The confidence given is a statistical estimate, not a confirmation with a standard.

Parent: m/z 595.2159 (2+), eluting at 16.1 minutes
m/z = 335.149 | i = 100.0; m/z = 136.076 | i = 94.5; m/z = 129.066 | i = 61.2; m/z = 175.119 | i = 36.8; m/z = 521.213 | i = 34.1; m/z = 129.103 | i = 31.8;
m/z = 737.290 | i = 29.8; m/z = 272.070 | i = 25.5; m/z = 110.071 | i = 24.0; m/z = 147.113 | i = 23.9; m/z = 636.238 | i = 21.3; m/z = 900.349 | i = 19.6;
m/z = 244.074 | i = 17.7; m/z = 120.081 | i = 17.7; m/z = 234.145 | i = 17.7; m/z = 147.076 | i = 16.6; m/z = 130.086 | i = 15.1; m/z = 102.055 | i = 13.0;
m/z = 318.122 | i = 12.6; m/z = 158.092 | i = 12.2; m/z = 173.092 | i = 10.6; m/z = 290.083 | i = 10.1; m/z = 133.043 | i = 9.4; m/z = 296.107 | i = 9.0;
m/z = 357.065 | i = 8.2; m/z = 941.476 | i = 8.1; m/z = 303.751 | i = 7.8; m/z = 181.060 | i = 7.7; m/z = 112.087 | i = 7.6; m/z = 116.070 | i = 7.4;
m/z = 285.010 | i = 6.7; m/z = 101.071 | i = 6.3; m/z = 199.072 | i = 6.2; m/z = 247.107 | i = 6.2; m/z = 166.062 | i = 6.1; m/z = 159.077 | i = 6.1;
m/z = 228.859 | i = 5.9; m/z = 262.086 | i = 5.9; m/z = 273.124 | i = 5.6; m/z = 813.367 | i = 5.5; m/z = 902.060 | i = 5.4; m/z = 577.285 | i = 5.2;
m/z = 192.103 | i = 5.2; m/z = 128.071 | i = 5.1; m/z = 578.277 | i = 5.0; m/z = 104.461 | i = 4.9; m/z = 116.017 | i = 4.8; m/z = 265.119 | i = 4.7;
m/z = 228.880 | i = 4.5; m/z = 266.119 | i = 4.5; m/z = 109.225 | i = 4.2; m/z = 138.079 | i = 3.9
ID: EC(+57.02)YTDADC(+57.02)R - 99%
Mods: carbamidomethylation on C2 and carbamidomethylation on C8
Calculated mass: 1188.4176 Da
Mass error: -0.3 ppm
Peak annotations: 175.12 [y1] | 335.15 [y2] | 521.21 [y4] | 636.24 [y5] | 737.29 [y6] | 900.35 [y7] | 290.08 [b2] | 158.09 [y1-NH3] | 318.12 [y2-NH3] | 272.07 [b2-H2O] | 102.06 [a1] | 262.09 [a2] | 247.11 [int(YT-H2O)] | 265.12 [int(YT)] | 112.09 [Imm-R-NH3] | 133.04 [Imm-C(cam)] | 136.08 [Imm-Y]

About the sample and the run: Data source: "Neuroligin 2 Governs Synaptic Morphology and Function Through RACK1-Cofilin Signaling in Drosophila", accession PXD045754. Organism of origin: Drosophila melanogaster. Peptides were produced with trypsin as the protease. The peptide ions were fragmented by HCD; the mass spectrometer was Q Exactive.